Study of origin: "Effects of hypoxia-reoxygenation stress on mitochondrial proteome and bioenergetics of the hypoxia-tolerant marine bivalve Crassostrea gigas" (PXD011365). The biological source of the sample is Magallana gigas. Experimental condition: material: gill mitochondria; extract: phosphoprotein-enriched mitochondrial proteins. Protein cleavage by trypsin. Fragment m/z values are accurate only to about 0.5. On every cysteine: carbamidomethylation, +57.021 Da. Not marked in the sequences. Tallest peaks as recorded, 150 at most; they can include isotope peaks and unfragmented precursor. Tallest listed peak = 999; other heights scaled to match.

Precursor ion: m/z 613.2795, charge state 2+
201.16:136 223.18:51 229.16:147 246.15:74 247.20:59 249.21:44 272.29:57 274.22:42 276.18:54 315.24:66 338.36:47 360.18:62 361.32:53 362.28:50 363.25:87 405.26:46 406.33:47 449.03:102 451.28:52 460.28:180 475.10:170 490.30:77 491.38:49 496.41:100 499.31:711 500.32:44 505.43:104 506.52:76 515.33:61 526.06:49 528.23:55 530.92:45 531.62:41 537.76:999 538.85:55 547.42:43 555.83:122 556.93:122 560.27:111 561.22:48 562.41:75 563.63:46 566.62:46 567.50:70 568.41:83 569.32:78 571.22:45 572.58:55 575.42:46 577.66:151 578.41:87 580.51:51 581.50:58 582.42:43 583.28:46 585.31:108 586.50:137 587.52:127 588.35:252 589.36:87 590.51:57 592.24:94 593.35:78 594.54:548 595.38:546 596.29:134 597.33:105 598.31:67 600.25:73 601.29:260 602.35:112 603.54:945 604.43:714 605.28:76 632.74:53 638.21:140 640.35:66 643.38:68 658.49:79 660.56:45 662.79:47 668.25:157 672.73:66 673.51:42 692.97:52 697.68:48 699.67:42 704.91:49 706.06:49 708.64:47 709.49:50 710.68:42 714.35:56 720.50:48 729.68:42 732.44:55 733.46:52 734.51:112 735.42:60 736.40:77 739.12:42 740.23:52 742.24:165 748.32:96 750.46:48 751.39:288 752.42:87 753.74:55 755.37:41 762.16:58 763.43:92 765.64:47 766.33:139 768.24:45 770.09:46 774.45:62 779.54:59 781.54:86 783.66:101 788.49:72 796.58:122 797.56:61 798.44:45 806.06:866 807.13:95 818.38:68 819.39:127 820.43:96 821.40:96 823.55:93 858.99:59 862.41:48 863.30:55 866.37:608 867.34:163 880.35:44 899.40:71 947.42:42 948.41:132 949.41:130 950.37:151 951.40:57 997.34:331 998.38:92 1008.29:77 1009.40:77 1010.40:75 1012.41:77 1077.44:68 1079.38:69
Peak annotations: 460.28 = y4+ | 588.35 = y5+ +Q | 751.39 = y6+ +Y | 866.37 = y7+ +D | 997.34 = y8+ +M | 499.31 = y8++ | 555.83 = y9++ +L | 229.16 = b2+ +DL | 360.18 = b3+ +M | 475.10 = b4+ +D | 638.21 = b5+ +Y | 766.33 = b6+ +Q | 880.35 = b7+ +N | 1079.38 = b9+ +QA | 748.32 = b6-H2O+ | 862.41 = b7-H2O+ | 863.30 = b7-NH3+ | 201.16 = a2+ or y2-NH3+ | 589.36 = y5+ isotope | 752.42 = y6+ isotope | 867.34 = y7+ isotope | 998.38 = y8+ isotope
Leading candidate: DLMDYQNQAK
Confidence: 99%
Chemical formula: C51H80N14O19S
Precursor error: -0.0 ppm
Intensity explained: 23%
Backbone bonds with an ion: 8 of 9
Order not shown by the fragments: Q8-A9